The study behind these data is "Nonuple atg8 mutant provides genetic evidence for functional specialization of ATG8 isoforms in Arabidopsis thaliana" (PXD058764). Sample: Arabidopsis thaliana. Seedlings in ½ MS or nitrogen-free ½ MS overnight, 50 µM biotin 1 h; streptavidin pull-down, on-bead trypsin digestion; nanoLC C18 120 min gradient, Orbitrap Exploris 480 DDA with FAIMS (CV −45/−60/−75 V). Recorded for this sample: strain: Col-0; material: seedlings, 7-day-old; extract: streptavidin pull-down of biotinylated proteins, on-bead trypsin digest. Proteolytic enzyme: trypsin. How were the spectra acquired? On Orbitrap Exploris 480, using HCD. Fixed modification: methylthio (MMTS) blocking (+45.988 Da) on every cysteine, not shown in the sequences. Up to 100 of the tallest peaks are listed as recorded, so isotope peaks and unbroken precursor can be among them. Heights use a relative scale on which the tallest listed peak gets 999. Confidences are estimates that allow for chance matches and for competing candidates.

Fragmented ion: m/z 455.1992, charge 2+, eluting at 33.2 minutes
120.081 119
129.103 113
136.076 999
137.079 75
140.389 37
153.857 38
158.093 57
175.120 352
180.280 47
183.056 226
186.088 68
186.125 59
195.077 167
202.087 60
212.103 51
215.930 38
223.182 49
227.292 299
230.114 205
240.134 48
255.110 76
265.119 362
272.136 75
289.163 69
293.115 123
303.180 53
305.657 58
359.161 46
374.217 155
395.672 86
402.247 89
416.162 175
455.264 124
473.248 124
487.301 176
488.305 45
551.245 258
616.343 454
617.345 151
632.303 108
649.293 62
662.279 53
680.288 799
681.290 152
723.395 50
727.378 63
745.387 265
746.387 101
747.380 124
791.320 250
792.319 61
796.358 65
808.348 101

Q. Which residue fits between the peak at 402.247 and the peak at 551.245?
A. The step is 148.998; cysteine (C) with methylthio (MMTS) blocking has residue mass 148.997 and matches it.

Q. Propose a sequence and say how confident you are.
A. TQECINR
Reliability: very strong, 99%

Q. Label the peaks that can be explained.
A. 158.093 [y1-NH3], 175.120 [y1], 212.103 [b2-H2O], 230.114 [b2], 272.136 [y2-NH3], 289.163 [y2], 359.161 [b3], 395.672 [y6-H2O++], 402.247 [y3], 551.245 [y4], 662.279 [y5-H2O], 680.288 [y5], 681.290 [y5 iso1], 791.320 [y6-NH3], 792.319 [y6-NH3 iso1], 808.348 [y6]

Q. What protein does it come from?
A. DDRGK domain-containing protein 1 (At4g27120, Q94C53), residues 215 to 221; the same sequence is also encoded elsewhere (other genes: 1).

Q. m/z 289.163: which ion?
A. At m/z 289.163: y2, corresponding to the last 2 residues (NR), charge 1+.

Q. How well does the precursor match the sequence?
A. The calculated m/z equals 455.1995; accordingly, the error equals -0.6 ppm.

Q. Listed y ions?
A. y1, y2, y3, y4, y5 and y6.